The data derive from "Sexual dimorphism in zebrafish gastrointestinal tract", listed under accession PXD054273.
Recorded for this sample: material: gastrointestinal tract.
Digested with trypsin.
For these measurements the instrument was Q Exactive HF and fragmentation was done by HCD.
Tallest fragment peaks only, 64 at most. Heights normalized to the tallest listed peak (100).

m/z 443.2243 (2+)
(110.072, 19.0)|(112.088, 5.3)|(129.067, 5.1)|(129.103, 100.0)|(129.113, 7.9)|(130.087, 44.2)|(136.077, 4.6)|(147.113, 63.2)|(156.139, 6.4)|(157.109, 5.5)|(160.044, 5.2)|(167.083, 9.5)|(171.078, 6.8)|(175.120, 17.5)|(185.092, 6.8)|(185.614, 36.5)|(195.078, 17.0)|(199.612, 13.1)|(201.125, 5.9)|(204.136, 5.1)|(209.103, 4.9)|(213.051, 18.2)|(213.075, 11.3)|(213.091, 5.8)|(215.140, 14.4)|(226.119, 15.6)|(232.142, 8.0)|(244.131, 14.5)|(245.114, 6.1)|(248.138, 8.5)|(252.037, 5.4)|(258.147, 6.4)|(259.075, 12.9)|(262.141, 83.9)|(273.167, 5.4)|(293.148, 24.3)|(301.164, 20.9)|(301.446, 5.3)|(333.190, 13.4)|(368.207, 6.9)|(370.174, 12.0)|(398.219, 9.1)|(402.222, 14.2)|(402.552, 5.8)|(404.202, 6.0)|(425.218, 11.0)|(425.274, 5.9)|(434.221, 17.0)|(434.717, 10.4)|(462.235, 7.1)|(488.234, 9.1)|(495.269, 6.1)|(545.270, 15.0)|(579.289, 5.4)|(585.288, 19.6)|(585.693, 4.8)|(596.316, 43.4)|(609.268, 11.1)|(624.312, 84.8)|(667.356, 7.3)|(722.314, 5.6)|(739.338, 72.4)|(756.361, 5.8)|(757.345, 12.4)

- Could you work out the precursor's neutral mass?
  By the relation M = (m/z − 1.00728) × 2, M is 884.434 Da.

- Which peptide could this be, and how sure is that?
  RGSPPEDK (prob. 0.95)

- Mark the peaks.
  y1 at 147.113, y2 at 262.141, y4 at 488.234, y5 at 585.288, y5^2 at 293.148, b3 at 301.164, b4 at 398.219, b4^2 at 199.612, b5 at 495.269, b5^2 at 248.138, b6 at 624.312, b7 at 739.338, b7^2 at 370.174, y1-18 at 129.103, y1-17 at 130.087, y2-18 at 244.131, y2-17 at 245.114, b7-17 at 722.314, a1 at 129.113, a3 at 273.167, a6 at 596.316, precursor-18^2 at 434.221, precursor-17^2 at 434.717, internal SP-18 at 167.083, internal SP at 185.092, immonium R-17 at 112.088